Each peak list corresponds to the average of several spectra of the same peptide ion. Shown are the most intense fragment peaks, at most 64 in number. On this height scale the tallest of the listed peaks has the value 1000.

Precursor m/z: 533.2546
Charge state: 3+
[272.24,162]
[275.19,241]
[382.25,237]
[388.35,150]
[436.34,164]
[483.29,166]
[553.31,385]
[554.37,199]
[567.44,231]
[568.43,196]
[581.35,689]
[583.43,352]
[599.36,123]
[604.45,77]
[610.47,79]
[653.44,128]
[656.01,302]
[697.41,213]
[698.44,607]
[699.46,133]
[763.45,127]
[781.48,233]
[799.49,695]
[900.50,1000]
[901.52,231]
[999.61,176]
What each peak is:
mz,ion
275.19,b2-NH3
388.35,y10+++
436.34,b4 or y4-H2O
581.35,b5-H2O
583.43,y5
599.36,b5
610.47,y11++
698.44,y6 or b6
781.48,b7-H2O or y7-H2O
799.49,y7 or b7
900.50,y8 or b8
999.61,y9
Ranking:
- QYSGYVTTDEHLGK 0.99
PTMs: none
Explained intensity: 62%

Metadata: organism=Zea mays. For these spectra the fragmentation method was HCD. Low-resolution MS/MS; allow 0.5 m/z on fragment masses.